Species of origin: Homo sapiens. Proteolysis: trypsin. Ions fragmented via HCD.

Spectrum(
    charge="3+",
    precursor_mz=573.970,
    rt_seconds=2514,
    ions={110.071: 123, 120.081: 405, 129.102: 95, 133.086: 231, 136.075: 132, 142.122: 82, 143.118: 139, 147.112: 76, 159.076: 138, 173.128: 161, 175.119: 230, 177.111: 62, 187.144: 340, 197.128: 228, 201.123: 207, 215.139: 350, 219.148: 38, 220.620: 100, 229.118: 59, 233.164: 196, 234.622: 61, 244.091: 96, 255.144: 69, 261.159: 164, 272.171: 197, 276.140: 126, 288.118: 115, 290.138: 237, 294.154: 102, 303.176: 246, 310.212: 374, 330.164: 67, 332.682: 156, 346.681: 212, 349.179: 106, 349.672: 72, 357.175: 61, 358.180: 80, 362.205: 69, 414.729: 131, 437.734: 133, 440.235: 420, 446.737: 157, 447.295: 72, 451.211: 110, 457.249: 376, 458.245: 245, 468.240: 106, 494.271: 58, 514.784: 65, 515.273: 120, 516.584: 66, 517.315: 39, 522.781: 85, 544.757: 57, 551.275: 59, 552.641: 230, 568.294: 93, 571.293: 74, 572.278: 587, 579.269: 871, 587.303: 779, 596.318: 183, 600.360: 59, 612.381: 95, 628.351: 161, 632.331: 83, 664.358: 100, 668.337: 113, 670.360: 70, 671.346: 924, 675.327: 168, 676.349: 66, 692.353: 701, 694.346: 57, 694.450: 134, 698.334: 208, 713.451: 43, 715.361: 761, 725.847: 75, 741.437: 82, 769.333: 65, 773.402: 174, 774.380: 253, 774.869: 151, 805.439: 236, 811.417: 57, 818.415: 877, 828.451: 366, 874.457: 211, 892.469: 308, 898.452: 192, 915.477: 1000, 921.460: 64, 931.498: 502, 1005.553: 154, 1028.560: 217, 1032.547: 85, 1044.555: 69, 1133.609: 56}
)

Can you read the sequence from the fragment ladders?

Neutral mass 1718.888 Da (precursor m/z 573.970, 3+).

y ladder, starting at 19.018 for water plus a proton, read from the C-terminus:
y1 175.119: +156.101 = R
y2 303.176: +128.057 = Q
y3 440.235: +137.059 = H
y4 587.303: +147.068 = F
y5 715.361: +128.058 = Q
y6 828.451: +113.090 = L/I
y7 915.477: +87.026 = S
y8 1028.560: +113.083 = L/I
From the last y ion to the intact peptide (MH+): 691.34 = an unresolved gap

With a proton (1.007) as the starting point, the b ladder from the N-terminus reads:
b? 451.211: +450.204 = an unresolved gap
b? 579.269: +128.058 = Q
b? 692.353: +113.084 = L/I
b? 805.439: +113.086 = L/I
b? 892.469: +87.030 = S
b? 1005.553: +113.084 = L/I
b? 1133.609: +128.056 = Q

So far the sequence reads <450.204>QLLSLQFHQR, with masses in place of the unread parts. Leu and Ile weigh the same, so both are written L.

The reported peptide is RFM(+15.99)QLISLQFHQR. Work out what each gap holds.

450.204 Da is RFM(+15.99), whose residues add up to 450.205.
Its calculated mass is 1718.904 Da, and the precursor gives 1718.888.

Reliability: probable
Identified fragments: 915.477 y7, 579.269 b4, 587.303 y4, 715.361 y5, 692.353 b5, 440.235 y3, 120.081 immonium F, 828.451 y6, 892.469 b7, 303.176 y2, 458.245 y7++, 290.138 b4++, 805.439 b6, 552.641 precursor-CH4SO+++, 175.119 y1, 1028.560 y8, 346.681 b5++, 874.457 b7-H2O, 698.334 y5-NH3, 201.123 internal IS, 898.452 y7-NH3, 773.402 b12++, 675.327 b5-NH3, 173.128 internal IS-CO, 628.351 b5-CH4SO, 446.737 b7++, 1005.553 b8, 437.734 b7-H2O++, 414.729 y6++, 110.071 immonium H, 515.273 b4-CH4SO, 451.211 b3, 294.154 y4++, 220.620 y3++, 664.358 a5, 568.294 precursor-NH3+++, 632.331 b10-NH3++, 741.437 b6-CH4SO, 358.180 y5++, 349.672 y5-NH3++, 514.784 y8++, 551.275 a4, 494.271 b8-H2O++, 811.417 y6-NH3, 1133.609 b9